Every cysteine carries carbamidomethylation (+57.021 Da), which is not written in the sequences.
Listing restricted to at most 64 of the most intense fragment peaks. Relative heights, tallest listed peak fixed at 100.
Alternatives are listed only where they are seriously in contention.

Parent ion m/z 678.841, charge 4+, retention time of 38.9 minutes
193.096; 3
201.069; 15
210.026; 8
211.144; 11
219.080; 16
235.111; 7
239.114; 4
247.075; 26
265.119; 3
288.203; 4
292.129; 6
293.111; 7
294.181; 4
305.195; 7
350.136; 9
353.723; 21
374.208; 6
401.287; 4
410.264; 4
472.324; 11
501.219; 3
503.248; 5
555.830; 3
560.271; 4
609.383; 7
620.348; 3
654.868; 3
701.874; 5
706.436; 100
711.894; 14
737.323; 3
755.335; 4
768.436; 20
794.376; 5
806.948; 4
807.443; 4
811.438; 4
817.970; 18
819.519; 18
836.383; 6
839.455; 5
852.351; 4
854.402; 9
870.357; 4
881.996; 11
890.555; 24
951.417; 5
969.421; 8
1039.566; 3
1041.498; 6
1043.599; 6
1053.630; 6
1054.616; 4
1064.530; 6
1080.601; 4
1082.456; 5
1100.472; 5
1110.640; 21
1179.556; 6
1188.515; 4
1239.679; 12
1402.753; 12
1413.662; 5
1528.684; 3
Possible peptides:
1. MDSGDGVTHTVPIYEGYALPHAILR - high
Molecular formula: C121H186N32O37S | Calculated mass: 2711.3377 Da | Intensity explained: 64% | Backbone bonds with an ion: 13 of 24 | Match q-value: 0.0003 | Neutral mass: 2711.335 Da | Cleavage: one end was not made by the enzyme
Interpreted peaks:
- 706.436: y6
- 247.075: b2
- 890.555: y8
- 1110.640: y10
- 353.723: y6++
- 819.519: y7
- 219.080: a2
- 1239.679: y11
- 1402.753: y12
- 211.144: internal PI
- 472.324: y4
- 350.136: internal YEG
- 305.195: y5++
- 293.111: internal YE
- 609.383: y5
- 1053.630: y9
- 292.129: internal GYA
- 374.208: internal PIY
- 1082.456: b11-H2O
- 701.874: y12++
- 1100.472: b11
- 503.248: internal PIYE
- 807.443: y14++ iso1
- 560.271: internal PIYEG
- 239.114: internal TH
- 288.203: y2
- 410.264: y7++
- 401.287: y3
- 806.948: y14++
- 555.830: y10++
- 265.119: internal YE-CO
- 620.348: y11++

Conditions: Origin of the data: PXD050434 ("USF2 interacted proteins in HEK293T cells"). The origin of the sample is Homo sapiens. Protein digestion was performed with trypsin. The spectra come from Orbitrap Exploris 240, and fragmentation was by HCD.